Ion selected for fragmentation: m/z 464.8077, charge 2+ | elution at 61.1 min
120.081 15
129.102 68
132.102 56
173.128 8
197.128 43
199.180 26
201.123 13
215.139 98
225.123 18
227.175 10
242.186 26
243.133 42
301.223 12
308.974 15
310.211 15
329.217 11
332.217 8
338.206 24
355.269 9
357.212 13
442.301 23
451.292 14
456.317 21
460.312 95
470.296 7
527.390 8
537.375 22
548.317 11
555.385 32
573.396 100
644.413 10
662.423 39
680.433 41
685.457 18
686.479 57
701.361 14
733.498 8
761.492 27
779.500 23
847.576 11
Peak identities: y1 = 132.102 | internal TV-CO = 173.128 | internal LI-CO = 199.180 | internal TV = 201.123 | a2 = 215.139 | b2-H2O = 225.123 | internal LI = 227.175 | internal IK = 242.186 | b2 = 243.133 | internal KTV = 329.217 | y3 = 332.217 | b3-H2O = 338.206 | internal IIK = 355.269 | y4-H2O = 442.301 | b4-H2O = 451.292 | internal IIKT = 456.317 | y4 = 460.312 | y5-H2O = 555.385 | y5 = 573.396 | b6-H2O = 680.433 | y6 = 686.479 | b7-H2O = 779.500
Shortlist:
1. ELIIKTVL - 0.99
Mods: none; Elemental formula: C44H81N9O12; Monoisotopic mass: 927.6005 Da; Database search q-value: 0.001; Source protein: Ral GTPase-activating protein subunit alpha-1 (RALGAPA1, Q6GYQ0); Position in protein: 1271-1278; Organism: Homo sapiens; Observed mass: 927.601 Da; Residues the ladder does not order: E1-L2, T6-V7

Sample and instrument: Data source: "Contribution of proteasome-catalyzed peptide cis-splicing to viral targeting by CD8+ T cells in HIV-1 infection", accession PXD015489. Sample: Homo sapiens. Sample details: strain: C8166; material: T cell line cells; treatment: uninfected; extract: HLA class I-bound peptides (W6/32 immunoprecipitation). Which protease was used? None; the peptides were measured undigested. Instrument = Orbitrap Fusion Lumos.